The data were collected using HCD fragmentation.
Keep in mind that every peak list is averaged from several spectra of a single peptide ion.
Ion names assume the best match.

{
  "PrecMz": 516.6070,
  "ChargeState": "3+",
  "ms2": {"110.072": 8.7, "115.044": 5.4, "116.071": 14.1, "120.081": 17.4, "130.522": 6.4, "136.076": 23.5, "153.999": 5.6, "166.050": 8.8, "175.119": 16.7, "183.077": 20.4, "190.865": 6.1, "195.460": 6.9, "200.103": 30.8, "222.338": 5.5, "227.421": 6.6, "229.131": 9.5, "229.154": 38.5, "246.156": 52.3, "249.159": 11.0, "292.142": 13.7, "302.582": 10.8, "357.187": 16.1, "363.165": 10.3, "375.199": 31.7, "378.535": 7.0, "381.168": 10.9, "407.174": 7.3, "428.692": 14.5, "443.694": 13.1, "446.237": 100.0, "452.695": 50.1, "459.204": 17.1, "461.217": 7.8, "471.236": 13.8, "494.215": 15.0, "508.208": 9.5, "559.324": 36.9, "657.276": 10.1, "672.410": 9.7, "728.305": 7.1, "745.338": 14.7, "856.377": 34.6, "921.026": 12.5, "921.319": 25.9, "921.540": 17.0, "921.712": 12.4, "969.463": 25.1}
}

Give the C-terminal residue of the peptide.
Arginine (R).

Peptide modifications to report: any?
Yes. Modification(s): carboxylation on D6.

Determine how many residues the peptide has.
Residues: 13.

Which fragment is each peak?
175.119 y1 +R; 246.156 y2 +A; 375.199 y3 +E; 446.237 y4 +A; 559.324 y5 +L; 672.410 y6 +L; 200.103 b2 +AQ; 363.165 b3 +Y; 229.131 y2-NH3; 357.187 y3-H2O; 471.236 y8-H2O 2+; 183.077 b2-NH3; 136.076 Y immonium

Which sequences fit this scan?
- AQYLID(co2)QLLAEAR [0.99]

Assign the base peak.
The ion at m/z 446.237 is y4, corresponding to the last 4 residues (AEAR), charge 1+.

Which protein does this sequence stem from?
Pyruvate dehydrogenase E1 component (aceE, P0AFG8), residues 33 to 45.

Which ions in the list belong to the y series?
y1, y2, y3, y4, y5 and y6.

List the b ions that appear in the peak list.
b2 and b3.